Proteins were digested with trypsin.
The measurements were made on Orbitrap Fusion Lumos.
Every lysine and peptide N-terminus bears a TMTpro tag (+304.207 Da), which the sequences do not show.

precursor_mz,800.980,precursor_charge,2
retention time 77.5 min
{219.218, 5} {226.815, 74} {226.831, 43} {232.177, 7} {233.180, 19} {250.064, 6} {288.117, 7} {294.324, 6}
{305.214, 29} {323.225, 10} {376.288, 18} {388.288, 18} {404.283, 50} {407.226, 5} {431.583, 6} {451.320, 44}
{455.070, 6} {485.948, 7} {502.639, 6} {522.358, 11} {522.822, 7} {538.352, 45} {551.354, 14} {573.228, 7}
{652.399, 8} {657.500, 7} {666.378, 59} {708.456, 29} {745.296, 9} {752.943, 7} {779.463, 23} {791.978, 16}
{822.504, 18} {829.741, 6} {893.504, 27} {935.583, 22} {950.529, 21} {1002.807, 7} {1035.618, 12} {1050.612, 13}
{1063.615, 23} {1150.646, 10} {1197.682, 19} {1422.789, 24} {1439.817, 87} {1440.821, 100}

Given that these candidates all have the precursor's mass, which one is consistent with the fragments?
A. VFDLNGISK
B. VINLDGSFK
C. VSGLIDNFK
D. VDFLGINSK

Answer: A
How many b and y ions match? 15 for A, 4 for B, 4 for C and 11 for D.

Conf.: almost certain
Annotation:
666.38: b3
404.28: b1
538.35: y2
451.32: y1
305.21: tag ion
708.46: y4
893.50: b5
1063.62: b7
779.46: b4
935.58: y6
950.53: b6
1197.68: y8
822.50: y5
376.29: a1
791.98: p-H2O(2+)
551.35: b2
1050.61: y7
1035.62: a7
1150.65: b8